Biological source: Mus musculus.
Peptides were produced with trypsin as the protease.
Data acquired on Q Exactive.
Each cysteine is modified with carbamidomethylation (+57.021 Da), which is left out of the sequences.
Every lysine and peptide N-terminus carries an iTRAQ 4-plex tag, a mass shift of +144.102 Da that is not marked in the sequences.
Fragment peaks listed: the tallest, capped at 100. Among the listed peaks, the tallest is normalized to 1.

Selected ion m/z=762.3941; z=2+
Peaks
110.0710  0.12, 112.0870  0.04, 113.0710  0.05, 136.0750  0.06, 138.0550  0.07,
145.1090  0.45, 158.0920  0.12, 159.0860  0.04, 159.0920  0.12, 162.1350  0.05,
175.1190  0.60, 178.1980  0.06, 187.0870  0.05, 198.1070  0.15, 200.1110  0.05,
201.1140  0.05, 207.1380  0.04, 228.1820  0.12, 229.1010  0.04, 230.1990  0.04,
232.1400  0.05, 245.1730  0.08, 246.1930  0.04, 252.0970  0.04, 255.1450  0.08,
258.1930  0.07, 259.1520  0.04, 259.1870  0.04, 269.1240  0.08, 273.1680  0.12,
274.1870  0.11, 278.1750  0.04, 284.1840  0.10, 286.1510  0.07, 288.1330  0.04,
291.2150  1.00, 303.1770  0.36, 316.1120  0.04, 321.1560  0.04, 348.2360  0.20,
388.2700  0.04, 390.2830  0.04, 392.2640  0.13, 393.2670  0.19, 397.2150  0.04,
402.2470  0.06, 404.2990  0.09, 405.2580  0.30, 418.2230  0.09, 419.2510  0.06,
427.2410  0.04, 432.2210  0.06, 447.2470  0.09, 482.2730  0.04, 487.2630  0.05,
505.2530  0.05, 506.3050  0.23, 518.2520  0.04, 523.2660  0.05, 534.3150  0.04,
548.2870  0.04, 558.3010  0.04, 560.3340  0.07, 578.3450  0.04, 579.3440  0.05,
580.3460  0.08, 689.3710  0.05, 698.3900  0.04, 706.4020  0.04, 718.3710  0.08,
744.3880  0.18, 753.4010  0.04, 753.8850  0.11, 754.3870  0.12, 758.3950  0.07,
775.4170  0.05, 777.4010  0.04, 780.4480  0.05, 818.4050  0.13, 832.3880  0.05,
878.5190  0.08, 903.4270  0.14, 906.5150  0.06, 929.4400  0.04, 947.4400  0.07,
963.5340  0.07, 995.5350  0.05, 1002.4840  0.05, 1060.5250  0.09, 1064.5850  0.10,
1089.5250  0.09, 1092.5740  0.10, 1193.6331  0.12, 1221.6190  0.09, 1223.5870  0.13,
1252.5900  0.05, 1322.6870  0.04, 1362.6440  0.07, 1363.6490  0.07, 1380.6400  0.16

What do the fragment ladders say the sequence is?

A neutral mass of 1522.774 Da follows from the precursor at m/z 762.3941 with charge 2+.

y ions read from the C-terminal end; the starting point is water plus a proton (19.018):
y1 175.1190: +156.1012 = R
y2 303.1770: +128.0580 = Q
y3 432.2210: +129.0440 = E
y ion 818.4050: +386.1840 = a gap (residues unknown)
y ion 947.4400: +129.0350 = E
y ion 1060.5250: +113.0850 = L/I
y ion 1223.5870: +163.0620 = Y
Remainder from the last y ion to MH+: 300.19 = R with the terminal +144.10

b series, read from the N-terminus, beginning at a proton (1.007):
b ion 706.4020: +705.3947 = a gap (residues unknown)
b ion 906.5150: +200.1130 = possibly L/I + S, or T + V (order not shown)
b ion 963.5340: +57.0190 = G
b ion 1092.5740: +129.0400 = E
b ion 1221.6190: +129.0450 = E
Mass difference, last b ion to MH+ minus H2O: 284.15 = possibly Q + R (order not shown)

Result: RYLE[gap 200.1130]GEEQR, incomplete where a mass is shown. L is written for L/I.

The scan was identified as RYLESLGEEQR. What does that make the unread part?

The gap of 200.1130 is SL, calculated 200.116.
Calculated mass 1522.786 Da; observed 1522.774 Da.

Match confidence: 90%
Assignments:
112.0870,imm(R-NH3)
136.0750,imm(Y)
145.1090,cleaved tag
158.0920,y1-NH3+
175.1190,y1+
286.1510,y2-NH3+
303.1770,y2+
316.1120,internal GEE
397.2150,b5++
432.2210,y3+
447.2470,b2-NH3+
482.2730,b7++
560.3340,b3-NH3+
689.3710,b4-NH3+
706.4020,b4+
753.4010,prec-H2O++
753.8850,prec-NH3++
754.3870,prec-NH3++ iso1
775.4170,b5-H2O+
818.4050,y7+
878.5190,a6+
906.5150,b6+
929.4400,y8-H2O+
947.4400,y8+
963.5340,b7+
1060.5250,y9+
1064.5850,a8+
1092.5740,b8+
1193.6331,a9+
1221.6190,b9+
1223.5870,y10+